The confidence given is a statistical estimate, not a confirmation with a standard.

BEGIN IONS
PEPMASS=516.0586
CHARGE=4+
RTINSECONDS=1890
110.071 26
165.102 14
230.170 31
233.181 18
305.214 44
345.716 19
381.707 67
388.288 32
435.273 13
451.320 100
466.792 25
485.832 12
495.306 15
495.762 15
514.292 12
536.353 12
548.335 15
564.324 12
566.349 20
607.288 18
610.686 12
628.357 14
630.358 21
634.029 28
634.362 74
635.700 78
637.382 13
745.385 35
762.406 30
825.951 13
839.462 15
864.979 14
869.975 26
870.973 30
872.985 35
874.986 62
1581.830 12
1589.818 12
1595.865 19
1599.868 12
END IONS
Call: (tmtpro)-RGEDVETSK(tmtpro)K(tmtpro) (0.90)
Modifications: a TMTpro tag on the N-terminus, a TMTpro tag on K9 and a TMTpro tag on K10; Elemental formula: C70[13C]21H156N18[15N]6O28; Error: +0.3 ppm; Backbone bonds with an ion: 4 of 9; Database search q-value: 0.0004; Organism: Homo sapiens; Observed mass: 2060.205 Da; Residues whose order the peaks leave open: R1-D4, V5-E6, S8-K9
Assigned peaks: 305.21 (intact tag) | 381.71 (b4(2+)) | 451.32 (y1) | 485.83 (y3(2+)) | 495.76 (b6(2+)) | 536.35 (y4(2+)) | 630.36 (b3-NH3) | 745.39 (b4-NH3) | 762.41 (b4)

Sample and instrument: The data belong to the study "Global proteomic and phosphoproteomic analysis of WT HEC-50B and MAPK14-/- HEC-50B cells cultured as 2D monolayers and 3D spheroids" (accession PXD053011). The specimen is from Homo sapiens. Sample details: strain: HEC-50B; material: cells; time: 12 days culture; extract: phosphopeptides (Fe-NTA enrichment); mixed conditions: wild type and MAPK14 knockout, 2D monolayer and 3D spheroid; fraction: 2. Proteins were proteolysed with trypsin. MS/MS on Orbitrap Exploris 480, fragmentation by HCD.